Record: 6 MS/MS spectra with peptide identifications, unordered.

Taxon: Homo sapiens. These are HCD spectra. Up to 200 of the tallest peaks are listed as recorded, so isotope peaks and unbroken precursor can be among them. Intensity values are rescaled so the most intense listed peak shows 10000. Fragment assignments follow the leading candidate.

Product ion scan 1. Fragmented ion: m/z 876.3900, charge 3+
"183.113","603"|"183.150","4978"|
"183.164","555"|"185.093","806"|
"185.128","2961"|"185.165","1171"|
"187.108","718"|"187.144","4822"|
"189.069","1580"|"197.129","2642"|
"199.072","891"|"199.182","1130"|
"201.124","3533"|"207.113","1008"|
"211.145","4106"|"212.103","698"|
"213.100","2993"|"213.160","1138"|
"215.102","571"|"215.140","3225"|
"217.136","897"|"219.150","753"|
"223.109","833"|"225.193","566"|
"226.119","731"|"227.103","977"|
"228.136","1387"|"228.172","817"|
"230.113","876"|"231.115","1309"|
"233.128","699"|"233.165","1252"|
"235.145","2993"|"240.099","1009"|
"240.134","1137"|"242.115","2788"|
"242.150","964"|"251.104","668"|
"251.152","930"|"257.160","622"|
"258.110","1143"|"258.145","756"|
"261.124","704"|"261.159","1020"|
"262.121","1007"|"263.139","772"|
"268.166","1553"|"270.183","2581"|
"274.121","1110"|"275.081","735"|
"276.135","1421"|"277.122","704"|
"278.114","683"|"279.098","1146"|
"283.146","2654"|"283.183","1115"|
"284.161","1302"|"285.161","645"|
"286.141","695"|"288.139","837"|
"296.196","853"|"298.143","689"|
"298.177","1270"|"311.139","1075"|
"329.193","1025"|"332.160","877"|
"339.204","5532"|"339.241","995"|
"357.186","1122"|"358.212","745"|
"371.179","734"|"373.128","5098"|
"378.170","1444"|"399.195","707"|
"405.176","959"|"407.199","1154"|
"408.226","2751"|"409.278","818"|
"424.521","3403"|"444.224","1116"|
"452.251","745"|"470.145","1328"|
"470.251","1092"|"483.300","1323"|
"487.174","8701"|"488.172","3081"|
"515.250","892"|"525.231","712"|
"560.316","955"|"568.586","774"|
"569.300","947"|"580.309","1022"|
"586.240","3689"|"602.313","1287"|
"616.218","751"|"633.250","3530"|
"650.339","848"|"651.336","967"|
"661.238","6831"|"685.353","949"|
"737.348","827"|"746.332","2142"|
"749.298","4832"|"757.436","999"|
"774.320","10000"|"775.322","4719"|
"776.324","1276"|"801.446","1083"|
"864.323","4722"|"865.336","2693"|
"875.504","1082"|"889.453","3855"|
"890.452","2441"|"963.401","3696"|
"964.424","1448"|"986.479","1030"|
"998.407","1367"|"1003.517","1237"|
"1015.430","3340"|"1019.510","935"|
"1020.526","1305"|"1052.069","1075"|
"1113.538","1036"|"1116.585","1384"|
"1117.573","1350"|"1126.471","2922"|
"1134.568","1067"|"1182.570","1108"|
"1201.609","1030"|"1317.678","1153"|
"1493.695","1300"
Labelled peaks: 213.100 -> y2 +GH, 373.128 -> y3 +C(+57.02), 487.174 -> y4 +N, 586.240 -> y5 +V, 749.298 -> y6 +Y, 864.323 -> y7 +D, 963.401 -> y8 +V, 1126.471 -> y9 +Y, 279.098 -> b2 +YD, 661.238 -> b5 +NMH, 774.320 -> b6 +I, 1015.430 -> b9 +PGS, 470.145 -> y4-NH3, 998.407 -> b9-NH3, 251.104 -> a2, 746.332 -> a6, 242.115 -> int PGS, 268.166 -> int IPG, 298.177 -> int SPL, 339.204 -> int PLQ, 452.251 -> int PGSPL, 525.231 -> int FYVD, 580.309 -> int PGSPLQ, 775.322 -> b6 13C, 776.324 -> b6 13C2
Best candidate: YDNMHIPGSPLQFYVDYVNC(+57.02)GH picked at isotope +1
Conf.: 90%
Bonds covered: 12 of 21 | From protein: Filamin-A (FLNA, P21333)

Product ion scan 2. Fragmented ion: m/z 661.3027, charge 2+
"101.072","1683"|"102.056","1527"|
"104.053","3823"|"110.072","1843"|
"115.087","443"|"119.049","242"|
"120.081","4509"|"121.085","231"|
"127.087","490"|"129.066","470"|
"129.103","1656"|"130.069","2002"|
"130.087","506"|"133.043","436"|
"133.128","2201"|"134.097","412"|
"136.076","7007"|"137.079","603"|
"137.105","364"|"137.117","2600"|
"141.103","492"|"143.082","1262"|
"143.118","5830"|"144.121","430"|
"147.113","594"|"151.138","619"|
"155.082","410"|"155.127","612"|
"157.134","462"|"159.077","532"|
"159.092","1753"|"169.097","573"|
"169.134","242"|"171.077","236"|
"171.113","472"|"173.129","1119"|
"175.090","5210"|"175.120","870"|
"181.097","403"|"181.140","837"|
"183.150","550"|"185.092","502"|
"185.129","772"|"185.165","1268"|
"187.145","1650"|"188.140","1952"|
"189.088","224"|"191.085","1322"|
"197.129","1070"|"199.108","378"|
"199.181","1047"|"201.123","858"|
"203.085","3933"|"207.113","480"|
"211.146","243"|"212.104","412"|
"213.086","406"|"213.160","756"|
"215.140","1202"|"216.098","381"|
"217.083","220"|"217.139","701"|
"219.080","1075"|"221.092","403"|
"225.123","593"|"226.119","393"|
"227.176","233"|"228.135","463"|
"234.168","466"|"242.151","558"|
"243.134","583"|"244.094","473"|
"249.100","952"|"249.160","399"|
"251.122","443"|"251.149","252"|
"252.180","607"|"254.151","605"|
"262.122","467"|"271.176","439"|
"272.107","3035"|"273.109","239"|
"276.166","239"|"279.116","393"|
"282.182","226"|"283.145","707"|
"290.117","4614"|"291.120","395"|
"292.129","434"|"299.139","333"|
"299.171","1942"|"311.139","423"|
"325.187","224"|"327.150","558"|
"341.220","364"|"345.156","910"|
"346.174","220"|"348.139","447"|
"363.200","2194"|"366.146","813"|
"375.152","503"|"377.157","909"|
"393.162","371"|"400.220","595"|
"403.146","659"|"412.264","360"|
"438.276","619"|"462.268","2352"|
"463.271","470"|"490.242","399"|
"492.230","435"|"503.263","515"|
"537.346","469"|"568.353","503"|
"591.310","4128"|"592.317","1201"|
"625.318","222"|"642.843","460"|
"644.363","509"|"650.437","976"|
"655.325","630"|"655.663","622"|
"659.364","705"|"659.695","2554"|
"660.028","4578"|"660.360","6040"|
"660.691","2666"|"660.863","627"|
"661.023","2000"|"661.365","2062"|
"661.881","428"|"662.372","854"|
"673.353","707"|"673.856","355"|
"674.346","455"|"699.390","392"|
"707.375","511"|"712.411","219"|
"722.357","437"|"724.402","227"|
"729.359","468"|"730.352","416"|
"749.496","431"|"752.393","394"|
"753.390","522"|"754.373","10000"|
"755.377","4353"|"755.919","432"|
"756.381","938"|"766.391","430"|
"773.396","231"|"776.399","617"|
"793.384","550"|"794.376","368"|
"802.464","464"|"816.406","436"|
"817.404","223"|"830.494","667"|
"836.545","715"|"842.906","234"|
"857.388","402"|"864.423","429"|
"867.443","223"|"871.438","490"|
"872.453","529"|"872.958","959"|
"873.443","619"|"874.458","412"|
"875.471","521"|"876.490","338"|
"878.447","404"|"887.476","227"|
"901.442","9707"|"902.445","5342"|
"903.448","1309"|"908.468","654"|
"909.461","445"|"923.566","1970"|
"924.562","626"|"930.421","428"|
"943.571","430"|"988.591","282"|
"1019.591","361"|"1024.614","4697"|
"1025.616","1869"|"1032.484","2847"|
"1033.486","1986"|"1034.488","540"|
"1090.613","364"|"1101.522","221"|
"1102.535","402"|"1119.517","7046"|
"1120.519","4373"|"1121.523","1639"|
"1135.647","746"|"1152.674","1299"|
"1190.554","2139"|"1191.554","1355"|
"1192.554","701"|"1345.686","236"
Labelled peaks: 175.120 -> y1 +R, 276.166 -> y2 +T, 363.200 -> y3 +S, 462.268 -> y4 +V, 591.310 -> y5 +E, 754.373 -> y6 +Y, 901.442 -> y7 +F, 1032.484 -> y8 +M, 1119.517 -> y9 +S, 1190.554 -> y10 +A, 203.085 -> b2 +MA, 290.117 -> b3 +S, 346.174 -> y3-NH3, 272.107 -> b3-H2O, 403.146 -> b4-H2O, 175.090 -> a2, 262.122 -> a3, 159.077 -> int AS, 171.077 -> int ST-H2O, 189.088 -> int ST, 191.085 -> int SM-CO, 219.080 -> int SM, 251.122 -> int MF-CO, 279.116 -> int MF, 283.145 -> int FY-CO, 311.139 -> int FY, 348.139 -> int SMF-H2O, 366.146 -> int SMF, 102.056 -> imm E, 104.053 -> imm M, 120.081 -> imm F, 136.076 -> imm Y, 121.085 -> imm F 13C, 137.079 -> imm Y 13C, 273.109 -> b3-H2O 13C, 291.120 -> b3 13C, 463.271 -> y4 13C, 592.317 -> y5 13C, 755.377 -> y6 13C, 756.381 -> y6 13C2, 902.445 -> y7 13C, 903.448 -> y7 13C2, 1033.486 -> y8 13C, 1034.488 -> y8 13C2, 1120.519 -> y9 13C, 1121.523 -> y9 13C2, 1191.554 -> y10 13C, 1192.554 -> y10 13C2
Best candidate: MASMFYEVSTR
Conf.: 99%
Bonds covered: 10 of 10 | From protein: Multifunctional protein CAD (CAD, P27708)

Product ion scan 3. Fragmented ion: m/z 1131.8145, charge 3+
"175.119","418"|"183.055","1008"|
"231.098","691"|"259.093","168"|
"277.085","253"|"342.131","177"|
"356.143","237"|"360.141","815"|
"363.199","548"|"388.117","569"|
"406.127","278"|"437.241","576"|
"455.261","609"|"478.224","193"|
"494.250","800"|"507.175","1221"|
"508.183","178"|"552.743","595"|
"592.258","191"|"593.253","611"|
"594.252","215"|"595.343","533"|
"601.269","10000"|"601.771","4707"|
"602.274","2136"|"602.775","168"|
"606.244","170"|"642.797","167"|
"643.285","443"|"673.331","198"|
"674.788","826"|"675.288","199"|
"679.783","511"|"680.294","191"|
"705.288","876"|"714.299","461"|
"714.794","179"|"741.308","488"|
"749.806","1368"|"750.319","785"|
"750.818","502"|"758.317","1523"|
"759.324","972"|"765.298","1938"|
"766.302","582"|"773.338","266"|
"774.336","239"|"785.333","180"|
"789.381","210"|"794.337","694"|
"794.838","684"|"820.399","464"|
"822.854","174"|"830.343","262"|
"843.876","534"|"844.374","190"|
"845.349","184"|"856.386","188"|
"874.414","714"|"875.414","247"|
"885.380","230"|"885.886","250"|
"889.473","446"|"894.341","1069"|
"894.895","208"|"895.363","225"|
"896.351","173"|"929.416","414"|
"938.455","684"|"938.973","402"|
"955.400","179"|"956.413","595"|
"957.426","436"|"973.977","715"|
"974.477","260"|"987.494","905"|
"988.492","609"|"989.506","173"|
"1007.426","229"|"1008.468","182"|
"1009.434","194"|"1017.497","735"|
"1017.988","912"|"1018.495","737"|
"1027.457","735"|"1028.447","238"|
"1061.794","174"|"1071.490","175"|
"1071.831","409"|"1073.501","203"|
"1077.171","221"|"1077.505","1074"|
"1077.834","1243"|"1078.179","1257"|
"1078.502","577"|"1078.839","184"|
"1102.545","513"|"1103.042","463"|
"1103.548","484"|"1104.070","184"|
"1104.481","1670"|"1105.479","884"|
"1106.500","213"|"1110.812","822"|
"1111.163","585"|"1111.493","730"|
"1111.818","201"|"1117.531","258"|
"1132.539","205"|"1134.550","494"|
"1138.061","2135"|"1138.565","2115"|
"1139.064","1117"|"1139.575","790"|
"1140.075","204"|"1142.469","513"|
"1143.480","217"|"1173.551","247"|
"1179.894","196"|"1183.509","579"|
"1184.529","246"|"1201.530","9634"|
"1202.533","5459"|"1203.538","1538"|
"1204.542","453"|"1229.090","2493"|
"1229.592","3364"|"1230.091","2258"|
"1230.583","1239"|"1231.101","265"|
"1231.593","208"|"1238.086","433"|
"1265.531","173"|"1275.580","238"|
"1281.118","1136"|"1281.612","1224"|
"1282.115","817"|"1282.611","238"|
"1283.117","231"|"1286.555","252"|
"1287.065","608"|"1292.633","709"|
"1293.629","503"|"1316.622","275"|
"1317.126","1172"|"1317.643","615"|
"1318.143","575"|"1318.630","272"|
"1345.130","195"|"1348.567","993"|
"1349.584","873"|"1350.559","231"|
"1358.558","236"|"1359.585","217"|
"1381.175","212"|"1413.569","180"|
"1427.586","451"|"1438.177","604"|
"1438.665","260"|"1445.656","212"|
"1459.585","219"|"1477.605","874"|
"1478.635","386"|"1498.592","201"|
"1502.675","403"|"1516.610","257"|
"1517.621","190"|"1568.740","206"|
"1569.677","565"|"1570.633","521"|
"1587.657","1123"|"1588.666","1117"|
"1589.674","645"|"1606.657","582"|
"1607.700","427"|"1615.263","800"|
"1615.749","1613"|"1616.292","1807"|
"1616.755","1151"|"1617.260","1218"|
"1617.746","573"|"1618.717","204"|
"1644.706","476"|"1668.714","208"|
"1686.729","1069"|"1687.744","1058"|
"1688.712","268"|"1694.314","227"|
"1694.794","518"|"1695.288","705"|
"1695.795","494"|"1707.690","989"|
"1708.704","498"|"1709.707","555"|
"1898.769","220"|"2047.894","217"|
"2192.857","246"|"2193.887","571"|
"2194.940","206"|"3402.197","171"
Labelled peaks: 175.119 -> y1 +R, 363.199 -> y3 +TS, 478.224 -> y4 +D, 593.253 -> y5 +D, 765.298 -> y7 +GD, 894.341 -> y8 +E, 1007.426 -> y9 +L, 1104.481 -> y10 +P, 552.743 -> y10^2+, 1201.530 -> y11 +P, 601.269 -> y11^2+, 1348.567 -> y12 +M(+15.99), 674.788 -> y12^2+, 1477.605 -> y13 +E, 1606.657 -> y14 +E, 1707.690 -> y15 +T, 643.285 -> b6, 758.317 -> b7 +D, 956.413 -> b9 +PT, 1027.457 -> b10 +A, 1142.469 -> b11 +D, 1358.558 -> b13 +DT, 1516.610 -> b15 +SA, 1587.657 -> b16 +A, 1686.729 -> b17 +V, 1183.509 -> y11-H2O, 592.258 -> y11-H2O^2+, 1459.585 -> y13-H2O, 845.349 -> y15-H2O^2+, 895.363 -> y16-NH3^2+, 1009.434 -> b10-H2O, 1427.586 -> b14-H2O, 1668.714 -> b17-H2O, 231.098 -> int TE, 259.093 -> int EE, 277.085 -> int EM(+15.99), 342.131 -> int TEE-H2O, 360.141 -> int TEE, 388.117 -> int EEM(+15.99)-H2O, 406.127 -> int EEM(+15.99), 437.241 -> int PPLE, 507.175 -> int TEEM(+15.99), 508.183 -> int TEEM(+15.99) 13C, 594.252 -> y5 13C, 601.771 -> y11^2+ 13C, 602.274 -> y11^2+ 13C2, 602.775 -> y11^2+ 13C3, 675.288 -> y12^2+ 13C, 759.324 -> b7 13C, 766.302 -> y7 13C, 1105.479 -> y10 13C, 1143.480 -> b11 13C, 1202.533 -> y11 13C, 1203.538 -> y11 13C2, 1204.542 -> y11 13C3, 1517.621 -> b15 13C, 1588.666 -> b16 13C, 1589.674 -> b16 13C2, 1687.744 -> b17 13C, 1708.704 -> y15 13C, 1709.707 -> y15 13C2
Best candidate: LGIDEDDPTADDTSAAVTEEM(+15.99)PPLEGDDDTSR
Conf.: 99%
Bonds covered: 21 of 31 | From protein: Heat shock protein HSP 90-alpha (HSP90AA1, P07900)

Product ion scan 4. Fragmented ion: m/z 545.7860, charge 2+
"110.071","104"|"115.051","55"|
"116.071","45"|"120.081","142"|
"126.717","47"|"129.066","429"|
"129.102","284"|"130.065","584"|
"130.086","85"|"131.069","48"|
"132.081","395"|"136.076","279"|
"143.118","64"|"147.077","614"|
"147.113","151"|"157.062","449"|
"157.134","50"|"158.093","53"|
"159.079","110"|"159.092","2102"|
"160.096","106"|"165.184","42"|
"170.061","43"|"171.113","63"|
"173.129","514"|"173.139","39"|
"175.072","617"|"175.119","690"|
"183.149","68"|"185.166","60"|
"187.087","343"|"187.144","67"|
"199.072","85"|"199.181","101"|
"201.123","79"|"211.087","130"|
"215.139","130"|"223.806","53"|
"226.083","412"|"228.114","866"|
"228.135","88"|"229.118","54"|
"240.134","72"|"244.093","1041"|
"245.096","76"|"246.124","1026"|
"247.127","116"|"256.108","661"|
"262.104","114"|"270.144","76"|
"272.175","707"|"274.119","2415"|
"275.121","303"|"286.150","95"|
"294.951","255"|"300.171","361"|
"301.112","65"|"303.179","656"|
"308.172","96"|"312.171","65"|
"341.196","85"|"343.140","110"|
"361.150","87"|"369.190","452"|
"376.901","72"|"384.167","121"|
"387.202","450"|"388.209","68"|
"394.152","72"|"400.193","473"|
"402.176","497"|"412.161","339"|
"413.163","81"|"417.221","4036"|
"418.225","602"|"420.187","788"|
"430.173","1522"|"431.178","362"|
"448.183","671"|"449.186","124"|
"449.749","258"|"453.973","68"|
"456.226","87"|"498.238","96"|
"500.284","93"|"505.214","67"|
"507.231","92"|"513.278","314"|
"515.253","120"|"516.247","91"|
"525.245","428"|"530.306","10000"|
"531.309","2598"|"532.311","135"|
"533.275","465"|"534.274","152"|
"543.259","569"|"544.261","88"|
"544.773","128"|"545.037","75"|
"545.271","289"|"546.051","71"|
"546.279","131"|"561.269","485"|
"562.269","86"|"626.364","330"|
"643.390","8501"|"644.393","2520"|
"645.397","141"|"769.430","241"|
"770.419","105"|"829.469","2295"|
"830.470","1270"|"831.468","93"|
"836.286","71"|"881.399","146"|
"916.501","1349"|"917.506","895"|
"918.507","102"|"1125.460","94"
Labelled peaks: 175.119 -> y1 +R, 303.179 -> y2 +Q, 417.221 -> y3 +N, 530.306 -> y4 +I, 643.390 -> y5 +I, 829.469 -> y6 +W, 916.501 -> y7 +S, 175.072 -> b2 +SS, 262.104 -> b3 +S, 448.183 -> b4 +W, 561.269 -> b5 +I, 158.093 -> y1-NH3, 286.150 -> y2-NH3, 400.193 -> y3-NH3, 513.278 -> y4-NH3, 626.364 -> y5-NH3, 449.749 -> y7-H2O^2+, 157.062 -> b2-H2O, 244.093 -> b3-H2O, 430.173 -> b4-H2O, 543.259 -> b5-H2O, 147.077 -> a2, 420.187 -> a4, 533.275 -> a5, 228.135 -> int IN, 246.124 -> int SW-CO, 256.108 -> int SW-H2O, 272.175 -> int WI-CO, 274.119 -> int SW, 300.171 -> int WI, 343.140 -> int SSW-H2O, 361.150 -> int SSW, 369.190 -> int SWI-H2O, 387.202 -> int SWI, 500.284 -> int SWII, 159.092 -> imm W, 160.096 -> imm W 13C, 245.096 -> b3-H2O 13C, 247.127 -> int SW-CO 13C, 275.121 -> int SW 13C, 388.209 -> int SWI 13C, 418.225 -> y3 13C, 431.178 -> b4-H2O 13C, 449.186 -> b4 13C, 531.309 -> y4 13C, 532.311 -> y4 13C2, 534.274 -> a5 13C, 544.261 -> b5-H2O 13C, 562.269 -> b5 13C, 644.393 -> y5 13C, 645.397 -> y5 13C2, 830.470 -> y6 13C, 831.468 -> y6 13C2, 917.506 -> y7 13C, 918.507 -> y7 13C2
Best candidate: SSSWIINQR
Conf.: 99%
Bonds covered: 7 of 8 | From protein: ATP-binding cassette sub-family C member 11 (ABCC11, Q96J66)

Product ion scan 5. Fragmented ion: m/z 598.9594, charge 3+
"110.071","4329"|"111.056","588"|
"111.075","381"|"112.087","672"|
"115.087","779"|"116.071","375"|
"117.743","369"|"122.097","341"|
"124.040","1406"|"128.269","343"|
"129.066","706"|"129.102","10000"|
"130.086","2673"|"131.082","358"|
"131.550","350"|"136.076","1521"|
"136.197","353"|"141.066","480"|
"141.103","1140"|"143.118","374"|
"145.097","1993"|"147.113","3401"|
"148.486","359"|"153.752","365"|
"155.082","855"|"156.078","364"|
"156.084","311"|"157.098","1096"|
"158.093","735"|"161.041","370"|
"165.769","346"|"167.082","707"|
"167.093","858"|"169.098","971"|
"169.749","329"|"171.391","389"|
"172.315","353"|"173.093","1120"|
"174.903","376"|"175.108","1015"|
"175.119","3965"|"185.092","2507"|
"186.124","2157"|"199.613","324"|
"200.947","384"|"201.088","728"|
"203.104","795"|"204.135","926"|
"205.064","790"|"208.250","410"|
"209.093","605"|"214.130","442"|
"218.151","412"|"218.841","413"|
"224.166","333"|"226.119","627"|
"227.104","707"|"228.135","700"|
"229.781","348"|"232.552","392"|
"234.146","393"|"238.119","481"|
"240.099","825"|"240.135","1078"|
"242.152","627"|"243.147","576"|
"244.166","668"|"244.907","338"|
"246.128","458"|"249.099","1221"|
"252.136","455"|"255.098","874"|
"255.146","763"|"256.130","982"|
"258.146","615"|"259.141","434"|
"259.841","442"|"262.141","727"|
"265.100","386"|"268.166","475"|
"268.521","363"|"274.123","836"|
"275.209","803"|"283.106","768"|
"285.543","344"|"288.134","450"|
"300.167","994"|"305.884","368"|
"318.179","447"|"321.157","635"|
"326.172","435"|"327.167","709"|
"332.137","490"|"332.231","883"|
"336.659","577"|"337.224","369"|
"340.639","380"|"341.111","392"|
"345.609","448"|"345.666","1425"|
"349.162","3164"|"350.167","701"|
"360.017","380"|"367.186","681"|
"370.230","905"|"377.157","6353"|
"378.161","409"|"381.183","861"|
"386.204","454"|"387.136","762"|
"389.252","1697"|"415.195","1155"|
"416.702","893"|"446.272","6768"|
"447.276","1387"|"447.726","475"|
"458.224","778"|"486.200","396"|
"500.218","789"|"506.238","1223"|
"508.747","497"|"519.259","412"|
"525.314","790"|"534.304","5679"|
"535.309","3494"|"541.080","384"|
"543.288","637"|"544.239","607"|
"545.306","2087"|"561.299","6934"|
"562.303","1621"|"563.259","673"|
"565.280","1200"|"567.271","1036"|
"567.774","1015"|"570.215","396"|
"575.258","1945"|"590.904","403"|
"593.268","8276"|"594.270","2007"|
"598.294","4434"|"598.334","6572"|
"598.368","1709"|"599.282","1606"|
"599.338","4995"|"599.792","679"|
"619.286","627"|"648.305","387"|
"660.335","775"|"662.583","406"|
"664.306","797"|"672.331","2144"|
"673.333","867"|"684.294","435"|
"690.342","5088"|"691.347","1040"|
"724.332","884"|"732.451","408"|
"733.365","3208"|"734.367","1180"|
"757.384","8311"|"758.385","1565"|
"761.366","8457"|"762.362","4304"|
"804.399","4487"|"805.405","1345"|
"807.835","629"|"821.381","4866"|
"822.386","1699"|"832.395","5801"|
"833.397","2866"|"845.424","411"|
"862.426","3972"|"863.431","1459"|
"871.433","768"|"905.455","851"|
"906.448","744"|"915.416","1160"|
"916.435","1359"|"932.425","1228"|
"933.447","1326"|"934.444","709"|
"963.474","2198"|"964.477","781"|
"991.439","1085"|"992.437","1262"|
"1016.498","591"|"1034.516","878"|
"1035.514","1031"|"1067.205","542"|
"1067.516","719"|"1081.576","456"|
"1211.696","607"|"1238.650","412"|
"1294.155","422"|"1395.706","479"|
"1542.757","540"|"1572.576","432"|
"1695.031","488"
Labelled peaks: 147.113 -> y1 +K, 275.209 -> y2 +K, 332.231 -> y3 +G, 389.252 -> y4 +G, 446.272 -> y5 +G, 561.299 -> y6 +N(+0.98), 690.342 -> y7 +E, 862.426 -> y9 +TA, 963.474 -> y10 +T, 1034.516 -> y11 +A, 214.130 -> b2 +GR, 506.238 -> b4 +EY, 593.268 -> b5 +S, 345.666 -> b6^2+ +P, 761.366 -> b7 +A, 381.183 -> b7^2+, 832.395 -> b8 +A, 416.702 -> b8^2+, 933.447 -> b9 +T, 129.102 -> y1-H2O, 130.086 -> y1-NH3, 672.331 -> y7-H2O, 575.258 -> b5-H2O, 288.134 -> b5-H2O^2+, 336.659 -> b6-H2O^2+, 458.224 -> b9-H2O^2+, 508.747 -> b10-H2O^2+, 733.365 -> a7, 804.399 -> a8, 905.455 -> a9, 238.119 -> int SPA-H2O, 240.135 -> int PAA, 243.147 -> int GGK, 256.130 -> int SPA, 300.167 -> int GGGK, 327.167 -> int SPAA, 112.087 -> imm R-NH3, 136.076 -> imm Y, 447.276 -> y5 13C, 562.303 -> y6 13C, 594.270 -> b5 13C, 673.333 -> y7-H2O 13C, 691.347 -> y7 13C, 734.367 -> a7 13C, 762.362 -> b7 13C, 805.405 -> a8 13C, 833.397 -> b8 13C, 863.431 -> y9 13C, 934.444 -> b9 13C, 964.477 -> y10 13C, 1035.514 -> y11 13C
Best candidate: GREYSPAATTAEN(+0.98)GGGKK
Conf.: 99%
Bonds covered: 14 of 17 | From protein: Sodium/potassium-transporting ATPase subunit alpha-2 (ATP1A2, P50993)

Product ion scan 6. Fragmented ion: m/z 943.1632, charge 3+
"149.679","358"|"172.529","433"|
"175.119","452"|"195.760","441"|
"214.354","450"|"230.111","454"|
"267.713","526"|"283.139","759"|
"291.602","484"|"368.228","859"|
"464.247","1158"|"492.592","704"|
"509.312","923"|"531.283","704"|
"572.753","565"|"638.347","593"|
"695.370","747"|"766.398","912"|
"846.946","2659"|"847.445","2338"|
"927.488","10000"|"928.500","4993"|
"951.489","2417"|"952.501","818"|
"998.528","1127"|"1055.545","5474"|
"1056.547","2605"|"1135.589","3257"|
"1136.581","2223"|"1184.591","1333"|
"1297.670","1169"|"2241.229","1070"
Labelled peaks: 175.119 -> y1 +R, 531.283 -> y4 +QEV, 927.488 -> y8, 464.247 -> y8^2+, 998.528 -> y9 +A, 1055.545 -> y10 +G, 1184.591 -> y11 +E, 1297.670 -> y12 +L, 846.946 -> y17^2+, 1135.589 -> b11, 283.139 -> int PGAG, 847.445 -> y17^2+ 13C, 928.500 -> y8 13C, 1056.547 -> y10 13C
Best candidate: SPHNTPGIFLAPGAGLLEGAPEGIQEVR
Conf.: 90%
Bonds covered: 8 of 27 | From protein: Alpha-protein kinase 1 (ALPK1, Q96QP1)